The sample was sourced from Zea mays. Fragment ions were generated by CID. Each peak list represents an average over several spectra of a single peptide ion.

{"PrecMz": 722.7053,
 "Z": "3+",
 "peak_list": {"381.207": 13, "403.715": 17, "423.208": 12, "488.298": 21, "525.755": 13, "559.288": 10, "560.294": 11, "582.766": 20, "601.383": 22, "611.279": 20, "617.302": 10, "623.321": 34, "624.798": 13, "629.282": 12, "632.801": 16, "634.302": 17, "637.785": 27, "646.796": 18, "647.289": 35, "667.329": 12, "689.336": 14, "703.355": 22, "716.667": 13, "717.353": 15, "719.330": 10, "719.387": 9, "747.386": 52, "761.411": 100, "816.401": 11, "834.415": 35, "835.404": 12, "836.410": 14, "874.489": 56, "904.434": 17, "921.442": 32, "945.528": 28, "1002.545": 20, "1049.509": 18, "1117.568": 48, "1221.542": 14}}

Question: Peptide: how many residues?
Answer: 19 residues in total.

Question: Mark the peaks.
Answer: {"761.411": "y6", "874.489": "y7", "747.386": "b6", "1117.568": "y10", "834.415": "b7", "623.321": "y11^2+", "921.442": "b8", "945.528": "y8", "637.785": "b12-H2O^2+", "601.383": "y5", "488.298": "y4", "611.279": "b11^2+", "582.766": "b10^2+", "1002.545": "y9", "646.796": "b12^2+", "1049.509": "b9", "634.302": "b5", "904.434": "b8-NH3", "1221.542": "b11", "381.207": "y6^2+", "423.208": "b3", "816.401": "b7-H2O", "559.288": "y10^2+", "719.387": "a6"}

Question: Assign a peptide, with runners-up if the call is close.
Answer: VWHPNISSQN[Deamidated]GAIC[Carbamidomethyl]LDILK 99%